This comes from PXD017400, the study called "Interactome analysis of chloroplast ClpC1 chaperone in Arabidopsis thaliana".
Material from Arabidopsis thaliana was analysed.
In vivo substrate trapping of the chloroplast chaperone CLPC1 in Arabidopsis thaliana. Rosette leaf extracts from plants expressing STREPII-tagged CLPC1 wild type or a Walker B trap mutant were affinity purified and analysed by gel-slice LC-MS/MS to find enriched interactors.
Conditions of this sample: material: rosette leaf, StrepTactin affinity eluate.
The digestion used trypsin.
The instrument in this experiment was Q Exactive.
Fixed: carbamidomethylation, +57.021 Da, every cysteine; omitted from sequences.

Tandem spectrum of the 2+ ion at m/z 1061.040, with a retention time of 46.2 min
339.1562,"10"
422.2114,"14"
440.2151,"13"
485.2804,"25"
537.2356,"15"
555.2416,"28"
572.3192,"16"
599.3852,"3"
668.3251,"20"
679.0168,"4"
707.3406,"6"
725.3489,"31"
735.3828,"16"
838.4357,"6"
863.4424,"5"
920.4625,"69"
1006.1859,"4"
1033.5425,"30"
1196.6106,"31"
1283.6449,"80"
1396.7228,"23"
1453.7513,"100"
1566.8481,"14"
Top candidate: (-17.03)-QGGLTDLGLSYIGQYSPNVR
Confidence in the match: 99%
Mods: cyclisation to pyroglutamate on the N-terminus
Protein match: Coronatine-insensitive protein 1 (COI1, O04197)
Protein positions: 447-466
Taxon: Arabidopsis thaliana
Observed mass: 2120.065 Da
Order not shown by the fragments: Q1-T5, P17-R20
Peak identities:
- b5-H2O, 422.2114
- b5, 440.2151
- y4, 485.2804
- b6-H2O, 537.2356
- b6, 555.2416
- y5, 572.3192
- b7, 668.3251
- b8-H2O, 707.3406
- b8, 725.3489
- y6, 735.3828
- b9, 838.4357
- y7, 863.4424
- y8, 920.4625
- y9, 1033.5425
- y10, 1196.6106
- y11, 1283.6449
- y12, 1396.7228
- y13, 1453.7513
- y14, 1566.8481